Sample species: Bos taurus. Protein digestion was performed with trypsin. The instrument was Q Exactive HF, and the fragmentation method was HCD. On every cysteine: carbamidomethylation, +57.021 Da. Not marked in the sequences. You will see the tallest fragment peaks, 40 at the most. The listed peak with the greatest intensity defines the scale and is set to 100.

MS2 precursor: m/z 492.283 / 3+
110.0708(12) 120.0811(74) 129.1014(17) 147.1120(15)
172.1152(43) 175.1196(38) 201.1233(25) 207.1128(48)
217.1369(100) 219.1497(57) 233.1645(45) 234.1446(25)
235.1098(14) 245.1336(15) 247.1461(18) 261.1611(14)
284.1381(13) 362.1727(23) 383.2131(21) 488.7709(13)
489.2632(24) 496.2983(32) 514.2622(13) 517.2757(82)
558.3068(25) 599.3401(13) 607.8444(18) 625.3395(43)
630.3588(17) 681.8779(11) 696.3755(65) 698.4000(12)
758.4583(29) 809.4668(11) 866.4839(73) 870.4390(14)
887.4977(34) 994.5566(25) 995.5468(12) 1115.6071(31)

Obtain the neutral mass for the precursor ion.
From (m/z − 1.00728) × 3 we get 1473.827 Da.

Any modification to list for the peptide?
No reportable modification.

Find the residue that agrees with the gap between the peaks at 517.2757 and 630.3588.
With a residue mass of 113.0841, leucine or isoleucine (L/I) matches the gap of 113.0831.

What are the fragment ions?
y1 +K = 147.1120, y2 +S = 234.1446, y4 +PW = 517.2757, y5 +L = 630.3588, y6 +K = 758.4583, y7 +E = 887.4977, y9 +DI = 1115.6071, y9 2+ = 558.3068, y10 2+ +V = 607.8444, b2 +IF = 261.1611, y1-H2O = 129.1014, a2 = 233.1645, int FVD = 362.1727, imm F = 120.0811

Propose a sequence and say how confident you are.
IFVDIEKLPWSK [0.99]

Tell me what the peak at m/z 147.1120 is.
The signal at m/z 147.1120 corresponds to y1, namely the last residue (K), charge 1+.

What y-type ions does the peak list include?
y1, y2, y4, y5, y6, y7, y9 and y10.